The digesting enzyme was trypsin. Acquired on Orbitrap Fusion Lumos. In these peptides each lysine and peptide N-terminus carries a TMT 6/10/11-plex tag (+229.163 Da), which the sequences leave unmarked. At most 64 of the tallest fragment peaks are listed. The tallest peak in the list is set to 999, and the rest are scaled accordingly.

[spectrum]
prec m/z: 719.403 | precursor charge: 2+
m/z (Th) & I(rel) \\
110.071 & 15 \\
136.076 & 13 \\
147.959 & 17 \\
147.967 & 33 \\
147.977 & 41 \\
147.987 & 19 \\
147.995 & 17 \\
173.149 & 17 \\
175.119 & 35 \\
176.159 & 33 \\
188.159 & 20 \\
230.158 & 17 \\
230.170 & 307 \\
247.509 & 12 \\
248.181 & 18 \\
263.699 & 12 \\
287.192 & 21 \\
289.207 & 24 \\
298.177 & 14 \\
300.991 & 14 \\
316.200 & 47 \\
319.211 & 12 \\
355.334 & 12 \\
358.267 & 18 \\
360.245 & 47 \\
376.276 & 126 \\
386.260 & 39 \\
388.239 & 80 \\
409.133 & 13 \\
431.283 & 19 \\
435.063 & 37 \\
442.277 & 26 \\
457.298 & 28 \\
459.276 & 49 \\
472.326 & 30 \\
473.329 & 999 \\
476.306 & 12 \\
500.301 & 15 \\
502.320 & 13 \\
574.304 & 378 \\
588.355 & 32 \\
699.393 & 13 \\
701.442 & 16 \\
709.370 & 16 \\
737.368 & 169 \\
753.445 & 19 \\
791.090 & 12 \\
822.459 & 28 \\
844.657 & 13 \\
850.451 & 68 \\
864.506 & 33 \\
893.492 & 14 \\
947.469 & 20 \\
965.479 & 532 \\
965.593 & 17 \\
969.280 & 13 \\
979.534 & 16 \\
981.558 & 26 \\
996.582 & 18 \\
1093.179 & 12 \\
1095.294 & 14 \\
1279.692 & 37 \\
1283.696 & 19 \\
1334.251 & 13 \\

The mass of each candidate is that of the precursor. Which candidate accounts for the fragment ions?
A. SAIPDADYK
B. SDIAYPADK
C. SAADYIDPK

C (SAADYIDPK). b and y ions matched: 2 for A, 3 for B and 12 for C.

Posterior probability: 99%
Matched peaks: [(376.276, "y1"), (473.329, "y2"), (588.355, "y3"), (701.442, "y4"), (864.506, "y5"), (979.534, "y6"), (388.239, "b2"), (459.276, "b3"), (574.304, "b4"), (737.368, "b5"), (850.451, "b6"), (965.479, "b7"), (358.267, "y1-18"), (947.469, "b7-18"), (289.207, "a1"), (360.245, "a2"), (431.283, "a3"), (709.370, "a5"), (822.459, "a6"), (136.076, "immonium Y"), (230.170, "tag ion")]